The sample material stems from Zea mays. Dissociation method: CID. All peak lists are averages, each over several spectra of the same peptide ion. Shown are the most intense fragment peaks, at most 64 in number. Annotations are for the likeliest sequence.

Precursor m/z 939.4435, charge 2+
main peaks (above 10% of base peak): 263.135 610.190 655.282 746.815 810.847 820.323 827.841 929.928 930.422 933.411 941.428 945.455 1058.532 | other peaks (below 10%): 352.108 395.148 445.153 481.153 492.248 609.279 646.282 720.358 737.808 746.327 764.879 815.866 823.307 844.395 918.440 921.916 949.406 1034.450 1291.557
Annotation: 352.108 y3 +ADM[Oxidation] | 481.153 y4 +E | 610.190 y5 +E | 820.323 y7 +PL | 933.411 y8 +L | 1034.450 y9 +T | 844.395 b8 | 945.455 b9 +T | 1058.532 b10 +L | 930.422 p-H2O++ | 445.153 EEAD internal | 655.282 PLEEAD internal
Potential peptides:
1. RGSETLEATLPLEEADM[Oxidation] [highly likely]
Mods: oxidation on M17
Formula: C77H128N20O32S
Bonds covered: 6 of 16
Order taken from the database: R1-A8, P11-L12, A15-M17